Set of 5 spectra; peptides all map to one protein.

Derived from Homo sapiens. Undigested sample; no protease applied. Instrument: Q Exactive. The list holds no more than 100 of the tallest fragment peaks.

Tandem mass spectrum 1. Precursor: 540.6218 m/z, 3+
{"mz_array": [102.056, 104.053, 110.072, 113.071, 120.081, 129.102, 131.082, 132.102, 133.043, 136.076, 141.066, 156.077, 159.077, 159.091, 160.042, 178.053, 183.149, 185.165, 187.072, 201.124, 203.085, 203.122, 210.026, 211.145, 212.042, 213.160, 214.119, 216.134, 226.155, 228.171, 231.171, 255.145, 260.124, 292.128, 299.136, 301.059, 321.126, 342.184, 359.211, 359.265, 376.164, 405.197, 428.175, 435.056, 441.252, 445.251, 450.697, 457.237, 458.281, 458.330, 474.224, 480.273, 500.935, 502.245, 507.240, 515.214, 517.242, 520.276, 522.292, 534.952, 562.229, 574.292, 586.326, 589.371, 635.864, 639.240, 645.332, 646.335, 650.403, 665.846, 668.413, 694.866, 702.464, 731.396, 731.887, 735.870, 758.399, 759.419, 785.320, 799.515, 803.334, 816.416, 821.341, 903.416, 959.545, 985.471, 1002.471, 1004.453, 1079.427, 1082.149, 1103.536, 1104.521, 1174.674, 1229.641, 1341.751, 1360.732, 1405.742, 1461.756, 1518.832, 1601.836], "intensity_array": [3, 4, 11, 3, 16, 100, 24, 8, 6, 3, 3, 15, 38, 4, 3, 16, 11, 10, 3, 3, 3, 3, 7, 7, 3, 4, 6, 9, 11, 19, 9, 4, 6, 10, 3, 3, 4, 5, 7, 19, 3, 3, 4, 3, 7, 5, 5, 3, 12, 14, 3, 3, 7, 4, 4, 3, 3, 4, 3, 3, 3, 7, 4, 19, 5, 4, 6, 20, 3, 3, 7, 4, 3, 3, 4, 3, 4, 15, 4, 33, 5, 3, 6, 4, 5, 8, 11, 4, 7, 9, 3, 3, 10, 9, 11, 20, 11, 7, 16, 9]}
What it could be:
* TGTGESKC[Carbamidomethyl]PLMVKVL | 99%
Fragment ions:
* 132.102 = y1
* 231.171 = y2
* 359.265 = y3
* 458.330 = y4
* 589.371 = y5
* 702.464 = y6
* 799.515 = y7
* 959.545 = y8
* 480.273 = y8++
* 1174.674 = y10
* 1360.732 = y12
* 1461.756 = y13
* 731.396 = y13++
* 159.077 = b2
* 260.124 = b3
* 821.341 = b8
* 213.160 = y2-H2O
* 141.066 = b2-H2O
* 299.136 = b4-H2O
* 428.175 = b5-H2O
* 515.214 = b6-H2O
* 803.334 = b8-H2O
* 450.697 = b9-H2O++
* 507.240 = b10-H2O++
* 735.870 = b14-H2O++
* 131.082 = a2
* 534.952 = parent-NH3+++
* 342.184 = internal-PLM
* 359.211 = internal-MVK
* 376.164 = internal-SKC[Carbamidomethyl]
* 441.252 = internal-PLMV
* 458.281 = internal-MVKV
* 668.413 = internal-PLMVKV
* 102.056 = Imm-E
* 104.053 = Imm-M
* 133.043 = Imm-C(cam)

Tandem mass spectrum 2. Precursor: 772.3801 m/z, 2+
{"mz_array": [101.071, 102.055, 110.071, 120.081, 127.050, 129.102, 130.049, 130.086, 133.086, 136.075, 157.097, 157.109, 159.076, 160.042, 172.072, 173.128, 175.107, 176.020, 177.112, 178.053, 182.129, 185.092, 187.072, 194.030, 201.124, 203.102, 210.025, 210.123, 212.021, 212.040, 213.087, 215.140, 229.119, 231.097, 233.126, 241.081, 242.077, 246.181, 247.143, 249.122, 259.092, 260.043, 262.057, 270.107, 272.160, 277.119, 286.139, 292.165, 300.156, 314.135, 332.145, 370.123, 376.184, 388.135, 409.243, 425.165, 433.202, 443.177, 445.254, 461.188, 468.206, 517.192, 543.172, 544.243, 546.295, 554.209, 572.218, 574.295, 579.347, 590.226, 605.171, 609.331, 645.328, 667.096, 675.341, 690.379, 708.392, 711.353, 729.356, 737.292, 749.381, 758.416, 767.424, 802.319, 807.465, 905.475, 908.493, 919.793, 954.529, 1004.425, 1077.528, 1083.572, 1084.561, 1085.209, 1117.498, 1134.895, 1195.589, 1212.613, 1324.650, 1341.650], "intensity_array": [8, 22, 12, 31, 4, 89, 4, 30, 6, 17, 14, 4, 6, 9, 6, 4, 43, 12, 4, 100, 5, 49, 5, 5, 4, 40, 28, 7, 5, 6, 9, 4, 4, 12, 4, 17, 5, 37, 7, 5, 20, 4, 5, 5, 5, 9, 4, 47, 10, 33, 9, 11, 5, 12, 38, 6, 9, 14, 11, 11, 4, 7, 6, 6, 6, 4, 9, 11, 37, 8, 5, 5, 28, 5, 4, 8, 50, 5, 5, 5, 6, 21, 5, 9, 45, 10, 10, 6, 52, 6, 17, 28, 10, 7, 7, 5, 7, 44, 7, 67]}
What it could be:
* TTEEEFVEGIYKV | 99%
Fragment ions:
* 246.181 = y2
* 409.243 = y3
* 579.347 = y5
* 708.392 = y6
* 807.465 = y7
* 954.529 = y8
* 1083.572 = y9
* 1212.613 = y10
* 1341.650 = y11
* 203.102 = b2
* 332.145 = b3
* 461.188 = b4
* 590.226 = b5
* 737.292 = b6
* 690.379 = y6-H2O
* 1195.589 = y10-NH3
* 185.092 = b2-H2O
* 314.135 = b3-H2O
* 443.177 = b4-H2O
* 572.218 = b5-H2O
* 1004.425 = b9-H2O
* 1117.498 = b10-H2O
* 175.107 = a2
* 159.076 = internal-EG-CO
* 187.072 = internal-EG
* 201.124 = internal-VE-CO
* 213.087 = internal-TE-H2O
* 229.119 = internal-VE
* 231.097 = internal-TE
* 241.081 = internal-EE-H2O
* 247.143 = internal-FV
* 249.122 = internal-EF-CO
* 259.092 = internal-EE
* 277.119 = internal-EF
* 286.139 = internal-VEG
* 292.165 = internal-YK
* 300.156 = internal-EGI
* 370.123 = internal-EEE-H2O
* 376.184 = internal-EFV
* 388.135 = internal-EEE
* 102.055 = Imm-E
* 120.081 = Imm-F
* 136.075 = Imm-Y

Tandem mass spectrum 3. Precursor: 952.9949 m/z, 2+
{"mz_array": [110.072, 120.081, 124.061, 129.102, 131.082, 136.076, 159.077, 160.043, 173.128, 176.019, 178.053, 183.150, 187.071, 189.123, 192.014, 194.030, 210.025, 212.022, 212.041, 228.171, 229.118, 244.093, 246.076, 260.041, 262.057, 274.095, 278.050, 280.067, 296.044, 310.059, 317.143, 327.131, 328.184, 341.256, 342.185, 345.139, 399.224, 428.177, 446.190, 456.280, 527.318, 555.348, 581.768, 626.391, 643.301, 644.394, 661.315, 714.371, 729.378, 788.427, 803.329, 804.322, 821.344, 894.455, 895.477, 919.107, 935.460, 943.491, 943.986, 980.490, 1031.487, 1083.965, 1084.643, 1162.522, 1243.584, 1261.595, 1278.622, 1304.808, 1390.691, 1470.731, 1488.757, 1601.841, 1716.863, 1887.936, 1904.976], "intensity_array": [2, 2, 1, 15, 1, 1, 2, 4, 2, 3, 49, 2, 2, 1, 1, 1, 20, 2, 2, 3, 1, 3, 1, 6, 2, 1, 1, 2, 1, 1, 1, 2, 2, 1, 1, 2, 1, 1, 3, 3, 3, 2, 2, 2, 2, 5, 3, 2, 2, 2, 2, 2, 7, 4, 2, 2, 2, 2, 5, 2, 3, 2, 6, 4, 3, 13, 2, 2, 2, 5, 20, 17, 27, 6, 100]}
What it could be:
* TGTGESKC[Carbamidomethyl]PLMVKVLDAV | 99%
Fragment ions:
* 189.123 = y2
* 644.394 = y6
* 1084.643 = y10
* 159.077 = b2
* 317.143 = b4
* 446.190 = b5
* 661.315 = b7
* 821.344 = b8
* 1031.487 = b10
* 1162.522 = b11
* 581.768 = b11++
* 1261.595 = b12
* 1488.757 = b14
* 1601.841 = b15
* 1716.863 = b16
* 894.455 = b17++
* 399.224 = y4-H2O
* 626.391 = y6-H2O
* 428.177 = b5-H2O
* 643.301 = b7-H2O
* 803.329 = b8-H2O
* 804.322 = b8-NH3
* 1243.584 = b12-H2O
* 1470.731 = b14-H2O
* 131.082 = a2
* 943.986 = parent-H2O++
* 1904.976 = parent
* 328.184 = internal-VLD
* 341.256 = internal-KVL
* 342.185 = internal-PLM
* 345.139 = internal-GTGE
* 456.280 = internal-KVLD

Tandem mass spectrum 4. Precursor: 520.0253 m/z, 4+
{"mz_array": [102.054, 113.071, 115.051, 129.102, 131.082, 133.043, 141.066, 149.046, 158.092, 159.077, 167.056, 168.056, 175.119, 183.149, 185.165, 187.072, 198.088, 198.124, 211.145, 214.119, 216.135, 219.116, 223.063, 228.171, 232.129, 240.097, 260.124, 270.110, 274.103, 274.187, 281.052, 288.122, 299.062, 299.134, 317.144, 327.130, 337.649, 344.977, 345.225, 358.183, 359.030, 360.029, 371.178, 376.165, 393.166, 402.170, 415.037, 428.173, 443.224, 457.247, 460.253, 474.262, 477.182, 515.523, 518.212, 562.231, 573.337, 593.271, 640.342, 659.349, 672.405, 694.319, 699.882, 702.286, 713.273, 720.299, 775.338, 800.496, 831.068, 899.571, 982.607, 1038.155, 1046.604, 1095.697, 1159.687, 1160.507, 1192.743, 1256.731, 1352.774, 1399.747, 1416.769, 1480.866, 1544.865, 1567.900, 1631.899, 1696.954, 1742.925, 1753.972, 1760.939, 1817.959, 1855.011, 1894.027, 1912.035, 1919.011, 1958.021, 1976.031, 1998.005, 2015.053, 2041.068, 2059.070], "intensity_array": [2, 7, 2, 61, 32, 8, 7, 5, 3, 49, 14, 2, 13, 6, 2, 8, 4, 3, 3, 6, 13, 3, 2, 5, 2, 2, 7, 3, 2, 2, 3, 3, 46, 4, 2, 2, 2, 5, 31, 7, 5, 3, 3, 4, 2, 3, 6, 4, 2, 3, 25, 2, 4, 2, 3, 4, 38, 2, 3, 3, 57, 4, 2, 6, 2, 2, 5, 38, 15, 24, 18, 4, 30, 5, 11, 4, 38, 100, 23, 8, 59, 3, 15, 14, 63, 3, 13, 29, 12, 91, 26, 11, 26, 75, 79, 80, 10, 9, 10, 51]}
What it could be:
* TGTGESKC[Carbamidomethyl]PLM[Oxidation]VKVLDAVR | 99%
Fragment ions:
* 175.119 = y1
* 274.187 = y2
* 345.225 = y3
* 460.253 = y4
* 573.337 = y5
* 672.405 = y6
* 800.496 = y7
* 899.571 = y8
* 1046.604 = y9
* 1159.687 = y10
* 1256.731 = y11
* 1416.769 = y12
* 1544.865 = y13
* 1631.899 = y14
* 1760.939 = y15
* 1817.959 = y16
* 1919.011 = y17
* 640.342 = y17+++
* 1976.031 = y18
* 659.349 = y18+++
* 159.077 = b2
* 260.124 = b3
* 317.144 = b4
* 158.092 = y1-NH3
* 443.224 = y4-NH3
* 982.607 = y9-CH4SO
* 1095.697 = y10-CH4SO
* 1192.743 = y11-CH4SO
* 1352.774 = y12-CH4SO
* 1399.747 = y12-NH3
* 699.882 = y12-H2O++
* 1480.866 = y13-CH4SO
* 1567.900 = y14-CH4SO
* 1696.954 = y15-CH4SO
* 1742.925 = y15-H2O
* 1753.972 = y16-CH4SO
* 1855.011 = y17-CH4SO
* 1912.035 = y18-CH4SO
* 1958.021 = y18-H2O
* 141.066 = b2-H2O
* 299.134 = b4-H2O
* 428.173 = b5-H2O
* 402.170 = b8-H2O++
* 1160.507 = b11-H2O
* 131.082 = a2
* 232.129 = a3
* 515.523 = parent-H2O++++
* 183.149 = internal-PL-CO
* 187.072 = internal-GE
* 198.124 = internal-SK-H2O
* 211.145 = internal-PL
* 216.135 = internal-SK
* 228.171 = internal-VK
* 270.110 = internal-TGE-H2O
* 274.103 = internal-GES
* 288.122 = internal-TGE
* 358.183 = internal-PLM[Oxidation]
* 371.178 = internal-C[Carbamidomethyl]PL
* 376.165 = internal-SKC[Carbamidomethyl]
* 457.247 = internal-PLM[Oxidation]V
* 518.212 = internal-C[Carbamidomethyl]PLM[Oxidation]
* 102.054 = Imm-E
* 133.043 = Imm-C(cam)

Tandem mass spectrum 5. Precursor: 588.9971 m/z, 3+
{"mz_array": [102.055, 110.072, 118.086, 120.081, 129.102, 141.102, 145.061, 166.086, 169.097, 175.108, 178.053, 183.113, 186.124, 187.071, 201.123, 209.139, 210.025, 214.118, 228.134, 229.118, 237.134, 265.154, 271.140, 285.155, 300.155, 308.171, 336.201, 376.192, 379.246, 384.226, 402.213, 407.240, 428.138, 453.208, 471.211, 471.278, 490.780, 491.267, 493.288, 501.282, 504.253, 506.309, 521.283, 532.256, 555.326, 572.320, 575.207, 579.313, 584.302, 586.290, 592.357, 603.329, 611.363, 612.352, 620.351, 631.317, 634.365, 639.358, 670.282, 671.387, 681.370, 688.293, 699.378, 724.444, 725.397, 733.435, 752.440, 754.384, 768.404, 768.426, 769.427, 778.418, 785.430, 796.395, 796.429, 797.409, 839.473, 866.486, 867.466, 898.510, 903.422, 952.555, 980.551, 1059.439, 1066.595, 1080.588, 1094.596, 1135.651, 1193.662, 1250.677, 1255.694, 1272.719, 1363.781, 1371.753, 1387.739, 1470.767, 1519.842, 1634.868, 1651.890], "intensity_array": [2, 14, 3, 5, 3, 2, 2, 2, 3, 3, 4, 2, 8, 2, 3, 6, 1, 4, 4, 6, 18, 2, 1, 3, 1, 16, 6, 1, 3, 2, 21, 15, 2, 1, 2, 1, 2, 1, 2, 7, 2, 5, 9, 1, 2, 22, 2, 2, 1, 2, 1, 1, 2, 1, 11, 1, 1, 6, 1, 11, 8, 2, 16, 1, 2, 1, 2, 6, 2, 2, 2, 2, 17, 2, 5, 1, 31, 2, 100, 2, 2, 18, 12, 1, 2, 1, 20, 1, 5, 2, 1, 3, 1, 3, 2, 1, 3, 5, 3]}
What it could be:
* LDAVRGSPAINVAVHVF | 99%
Fragment ions:
* 166.086 = y1
* 265.154 = y2
* 402.213 = y3
* 501.282 = y4
* 572.320 = y5
* 671.387 = y6
* 336.201 = y6++
* 785.430 = y7
* 898.510 = y8
* 1066.595 = y10
* 1651.890 = y16
* 229.118 = b2
* 300.155 = b3
* 555.326 = b5
* 612.352 = b6
* 699.378 = b7
* 796.429 = b8
* 867.466 = b9
* 980.551 = b10
* 490.780 = b10++
* 1094.596 = b11
* 1193.662 = b12
* 768.404 = y7-NH3
* 1519.842 = y15-NH3
* 1634.868 = y16-NH3
* 681.370 = b7-H2O
* 778.418 = b8-H2O
* 201.123 = a2
* 839.473 = a9
* 952.555 = a10
* 141.102 = internal-PA-CO
* 145.061 = internal-GS
* 169.097 = internal-PA
* 186.124 = internal-NV-CO
* 187.071 = internal-DA
* 209.139 = internal-VH-CO
* 214.118 = internal-NV
* 228.134 = internal-IN
* 237.134 = internal-VH
* 285.155 = internal-NVA
* 308.171 = internal-AVH
* 384.226 = internal-NVAV
* 407.240 = internal-VAVH
* 110.072 = Imm-H
* 120.081 = Imm-F

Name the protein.
Transthyretin (TTR, P02766).

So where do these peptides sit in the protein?
TGTGESKCPLMVKVL (23-37), TGTGESKCPLMVKVLDAV (23-40), TGTGESKCPLMVKVLDAVR (23-41), LDAVRGSPAINVAVHVF (37-53), TTEEEFVEGIYKV (79-91).

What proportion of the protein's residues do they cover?
The covered part amounts to 44 of 147 residues (30%).